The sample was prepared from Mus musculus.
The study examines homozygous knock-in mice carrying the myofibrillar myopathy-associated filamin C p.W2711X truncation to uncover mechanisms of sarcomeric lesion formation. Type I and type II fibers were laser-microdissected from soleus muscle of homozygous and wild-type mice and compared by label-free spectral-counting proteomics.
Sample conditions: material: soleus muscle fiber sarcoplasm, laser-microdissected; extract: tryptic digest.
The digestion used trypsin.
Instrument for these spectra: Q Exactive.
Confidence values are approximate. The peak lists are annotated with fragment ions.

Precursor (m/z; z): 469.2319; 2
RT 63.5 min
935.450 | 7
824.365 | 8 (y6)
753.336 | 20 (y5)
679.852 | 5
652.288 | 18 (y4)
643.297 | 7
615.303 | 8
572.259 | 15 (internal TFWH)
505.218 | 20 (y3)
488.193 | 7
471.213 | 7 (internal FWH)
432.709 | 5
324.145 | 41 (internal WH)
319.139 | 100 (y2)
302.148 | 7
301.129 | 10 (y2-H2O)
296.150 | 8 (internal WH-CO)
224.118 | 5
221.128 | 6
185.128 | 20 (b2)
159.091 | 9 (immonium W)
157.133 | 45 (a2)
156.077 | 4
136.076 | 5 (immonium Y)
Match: LATFWHY (near certain, 99%)
Elemental formula: C48H60N10O10 | Calculated mass: 936.4494 Da | Error: -0.2 ppm | Matched intensity: 84% | Cleavages seen: 5 of 6 | From protein: ATP synthase F(0) complex subunit g, mitochondrial (Atp5mg, Q9CPQ8) | Taxon: Mus musculus | Observed mass: 936.449 Da | Residues whose order the peaks leave open: H6-Y7